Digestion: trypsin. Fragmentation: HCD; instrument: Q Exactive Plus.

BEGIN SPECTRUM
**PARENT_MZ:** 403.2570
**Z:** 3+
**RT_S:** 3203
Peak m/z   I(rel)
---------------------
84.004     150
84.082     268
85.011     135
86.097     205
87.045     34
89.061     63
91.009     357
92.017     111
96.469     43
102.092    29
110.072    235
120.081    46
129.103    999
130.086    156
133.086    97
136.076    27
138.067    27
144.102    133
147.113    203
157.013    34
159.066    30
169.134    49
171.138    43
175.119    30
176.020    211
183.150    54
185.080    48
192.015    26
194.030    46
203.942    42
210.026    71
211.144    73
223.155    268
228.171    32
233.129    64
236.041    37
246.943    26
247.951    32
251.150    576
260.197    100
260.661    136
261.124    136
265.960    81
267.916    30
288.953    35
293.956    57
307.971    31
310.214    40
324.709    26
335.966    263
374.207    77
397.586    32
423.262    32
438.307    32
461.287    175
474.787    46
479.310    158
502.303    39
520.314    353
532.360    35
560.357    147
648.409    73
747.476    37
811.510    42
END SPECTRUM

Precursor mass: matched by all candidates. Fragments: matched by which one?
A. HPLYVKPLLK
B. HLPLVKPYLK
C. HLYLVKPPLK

B, that is, HLPLVKPYLK. The b and y ion matches total 3 for A, 13 for B and 5 for C.

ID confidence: very strong, 99%
What each peak is: {"129.103": "y1-H2O", "251.150": "b2", "520.314": "y4", "84.082": "Imm-K-NH3", "223.155": "a2", "110.072": "Imm-H", "86.097": "Imm-L/I", "147.113": "y1", "461.287": "b4", "479.310": "y8++", "130.086": "y1-NH3", "560.357": "b5", "260.661": "y4++", "261.124": "internal PY", "260.197": "y2", "374.207": "internal PYL", "648.409": "y5", "211.144": "internal LP", "233.129": "internal PY-CO", "183.150": "internal LP-CO", "474.787": "b8++", "310.214": "internal PLV", "502.303": "y4-H2O", "747.476": "y6", "532.360": "a5", "397.586": "prec-NH3+++", "438.307": "internal PLVK", "423.262": "y3", "228.171": "internal VK", "136.076": "Imm-Y", "324.709": "y5++"}